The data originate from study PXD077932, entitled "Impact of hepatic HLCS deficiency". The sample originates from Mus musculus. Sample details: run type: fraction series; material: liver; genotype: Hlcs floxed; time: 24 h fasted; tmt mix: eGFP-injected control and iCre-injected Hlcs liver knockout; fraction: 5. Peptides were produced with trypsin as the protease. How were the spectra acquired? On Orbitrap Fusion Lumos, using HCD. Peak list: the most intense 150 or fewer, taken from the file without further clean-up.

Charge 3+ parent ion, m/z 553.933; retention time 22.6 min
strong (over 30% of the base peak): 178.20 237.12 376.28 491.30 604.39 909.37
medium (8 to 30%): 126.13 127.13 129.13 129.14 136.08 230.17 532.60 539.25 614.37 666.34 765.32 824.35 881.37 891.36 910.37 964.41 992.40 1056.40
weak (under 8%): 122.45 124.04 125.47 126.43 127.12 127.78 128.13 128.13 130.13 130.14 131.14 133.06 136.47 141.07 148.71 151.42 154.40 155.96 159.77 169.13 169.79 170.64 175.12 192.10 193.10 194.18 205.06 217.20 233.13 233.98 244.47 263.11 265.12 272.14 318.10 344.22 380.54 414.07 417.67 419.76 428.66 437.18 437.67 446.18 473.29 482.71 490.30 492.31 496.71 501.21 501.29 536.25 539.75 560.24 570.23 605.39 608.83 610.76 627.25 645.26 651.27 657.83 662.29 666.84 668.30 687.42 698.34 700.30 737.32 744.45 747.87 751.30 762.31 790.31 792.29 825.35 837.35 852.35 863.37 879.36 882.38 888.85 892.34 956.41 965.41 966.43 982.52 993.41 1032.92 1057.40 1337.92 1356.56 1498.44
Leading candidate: TYDRDNSGM[Oxidation]IDK[TMT6plex]
Probability correct: 0.99
Formula: C65[13C]4H111N18[15N]O26S
Backbone bonds with an ion: 9 of 11
Protein: Programmed cell death protein 6 (Pdcd6, P12815)
Peak labels: 126.13 [reporter ion], 127.12 [reporter ion], 127.13 [reporter ion], 128.13 [reporter ion], 128.13 [reporter ion], 129.13 [reporter ion], 129.14 [reporter ion], 130.13 [reporter ion], 130.14 [reporter ion], 131.14 [reporter ion], 136.08 [Imm-Y], 205.06 [GM[Oxidation] internal], 230.17 [tag ion], 237.12 [a2], 265.12 [b2], 272.14 [DR internal], 376.28 [y1], 417.67 [b7-18^2+], 446.18 [b8-18^2+], 473.29 [y2-18], 491.30 [y2], 492.31 [y2 13C], 501.21 [DRDN internal], 532.60 [p-64^3+], 536.25 [b4], 604.39 [y3], 605.39 [y3 13C], 651.27 [b5], 666.34 [y10-64^2+], 666.84 [y10-64^2+ 13C], 687.42 [y4-64], 698.34 [y10^2+], 737.32 [a6], 744.45 [y5-64], 765.32 [b6], 824.35 [a7], 825.35 [a7 13C], 852.35 [b7], 881.37 [a8], 882.38 [a8 13C], 891.36 [b8-18], 892.34 [b8-17], 909.37 [b8], 910.37 [b8 13C], 992.40 [b9-64], 993.41 [b9-64 13C], 1056.40 [b9], 1057.40 [b9 13C]